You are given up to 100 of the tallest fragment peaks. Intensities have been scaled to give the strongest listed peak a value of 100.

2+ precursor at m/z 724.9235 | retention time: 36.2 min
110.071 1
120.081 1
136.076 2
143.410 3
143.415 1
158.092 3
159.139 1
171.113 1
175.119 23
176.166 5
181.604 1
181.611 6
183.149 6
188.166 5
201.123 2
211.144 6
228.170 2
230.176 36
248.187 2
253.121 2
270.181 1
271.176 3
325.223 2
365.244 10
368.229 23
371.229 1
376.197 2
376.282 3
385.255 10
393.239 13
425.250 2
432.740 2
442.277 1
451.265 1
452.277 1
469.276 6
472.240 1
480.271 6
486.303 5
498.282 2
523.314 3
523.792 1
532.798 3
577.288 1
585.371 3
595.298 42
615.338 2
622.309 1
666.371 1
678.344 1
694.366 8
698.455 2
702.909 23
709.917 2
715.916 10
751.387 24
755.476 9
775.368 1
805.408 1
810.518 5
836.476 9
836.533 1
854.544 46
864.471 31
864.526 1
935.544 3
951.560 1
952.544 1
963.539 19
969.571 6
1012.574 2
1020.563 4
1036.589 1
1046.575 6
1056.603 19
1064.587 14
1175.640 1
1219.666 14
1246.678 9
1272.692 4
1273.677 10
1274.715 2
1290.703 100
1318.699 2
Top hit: (+229.16)-YSDVGLVTPLR, secure
PTMs: a TMT 6/10/11-plex tag on the N-terminus
Chemical formula: C63[13C]4H110N15[15N]O19
Precursor error: +6.0 ppm
Explained intensity: 55%
From protein: Trehalose-6-phosphate synthase (otsA, Q8XCE7)
Protein positions: 351-361
Neutral mass: 1447.832 Da
Residues whose order the peaks leave open: P9-L10
Assignments: y8 (854.544), b3 (595.298), b6 (864.471), b5 (751.387), y1 (175.119), y3-17 (368.229), b7 (963.539), y10 (1056.603), b8 (1064.587), precursor-18^2 (715.916), y3 (385.255), y7 (755.476), a6 (836.476), b4 (694.366), b8-18 (1046.575), y9 (969.571), internal PL (211.144), internal PL-28 (183.149), y4-17 (469.276), b2 (480.271), y4 (486.303), y2-17 (271.176), y5 (585.371), a7 (935.544), y1-17 (158.092), b10 (1274.715), imm Y (136.076), y6 (698.455), internal VT (201.123), a8 (1036.589), internal GL (171.113), internal VGL (270.181), b3-18 (577.288), y9-17 (952.544), y9-18 (951.560), internal GLVT (371.229), y8-18 (836.533)

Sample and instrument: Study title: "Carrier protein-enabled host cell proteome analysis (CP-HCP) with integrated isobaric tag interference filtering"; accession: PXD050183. Derived from Escherichia coli. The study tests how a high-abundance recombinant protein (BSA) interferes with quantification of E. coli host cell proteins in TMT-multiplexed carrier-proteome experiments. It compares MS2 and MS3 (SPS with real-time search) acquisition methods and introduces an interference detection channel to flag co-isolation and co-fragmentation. Digested with trypsin. The instrument was Orbitrap Fusion, and the fragmentation method was HCD.